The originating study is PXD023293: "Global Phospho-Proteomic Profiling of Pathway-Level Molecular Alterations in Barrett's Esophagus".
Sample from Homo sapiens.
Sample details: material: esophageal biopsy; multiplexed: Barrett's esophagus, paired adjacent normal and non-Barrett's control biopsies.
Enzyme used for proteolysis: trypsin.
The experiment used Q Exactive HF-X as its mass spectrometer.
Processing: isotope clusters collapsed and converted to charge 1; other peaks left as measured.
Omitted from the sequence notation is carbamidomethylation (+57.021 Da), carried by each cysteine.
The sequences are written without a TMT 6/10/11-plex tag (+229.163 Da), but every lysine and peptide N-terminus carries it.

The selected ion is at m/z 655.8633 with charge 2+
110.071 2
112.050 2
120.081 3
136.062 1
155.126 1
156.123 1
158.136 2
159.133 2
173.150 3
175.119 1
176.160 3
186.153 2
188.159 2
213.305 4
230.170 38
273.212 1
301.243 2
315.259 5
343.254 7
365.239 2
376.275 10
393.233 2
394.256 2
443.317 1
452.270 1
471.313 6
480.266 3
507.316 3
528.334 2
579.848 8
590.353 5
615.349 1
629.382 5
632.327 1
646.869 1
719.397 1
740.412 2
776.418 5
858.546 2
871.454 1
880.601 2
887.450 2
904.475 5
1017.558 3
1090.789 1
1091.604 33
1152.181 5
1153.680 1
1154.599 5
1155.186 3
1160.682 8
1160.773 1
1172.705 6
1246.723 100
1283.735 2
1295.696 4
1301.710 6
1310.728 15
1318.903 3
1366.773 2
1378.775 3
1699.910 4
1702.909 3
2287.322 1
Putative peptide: LQGEM[Oxidation]MK - highly likely, 90%
Modifications: oxidation on M5
Calculated monoisotopic mass: 1309.7140 Da
Precursor error: -1.5 ppm
Share of listed intensity explained: 29%
Bonds covered: 5 of 6
Protein: Vesicle-associated membrane protein-associated protein A (VAPA, Q9P0L0)
Position in protein: 182-188
Species: Homo sapiens
Order not shown by the fragments: E4-M5
Peak assignments:
110.071 2 ?
112.050 2 ?
120.081 3 ?
136.062 1 ?
155.126 1 ?
156.123 1 ?
158.136 2 ?
159.133 2 ?
173.150 3 ?
175.119 1 ?
176.160 3 ?
186.153 2 ?
188.159 2 ?
213.305 4 ?
230.170 38 cleaved tag
273.212 1 ?
301.243 2 ?
315.259 5 a1
343.254 7 b1
365.239 2 ?
376.275 10 y1
393.233 2 ?
394.256 2 ?
443.317 1 a2
452.270 1 ?
471.313 6 b2
480.266 3 ?
507.316 3 y2
528.334 2 b3
579.848 8 ?
590.353 5 y3-CH4SO
615.349 1 ?
629.382 5 ?
632.327 1 ?
646.869 1 ?
719.397 1 y4-CH4SO
740.412 2 b5-CH4SO
776.418 5 y5-CH4SO
858.546 2 ?
871.454 1 b6-CH4SO
880.601 2 ?
887.450 2 ?
904.475 5 y6-CH4SO
1017.558 3 ?
1090.789 1 ?
1091.604 33 ?
1152.181 5 ?
1153.680 1 ?
1154.599 5 ?
1155.186 3 ?
1160.682 8 ?
1160.773 1 ?
1172.705 6 ?
1246.723 100 ?
1283.735 2 ?
1295.696 4 ?
1301.710 6 ?
1310.728 15 prec
1318.903 3 ?
1366.773 2 ?
1378.775 3 ?
1699.910 4 ?
1702.909 3 ?
2287.322 1 ?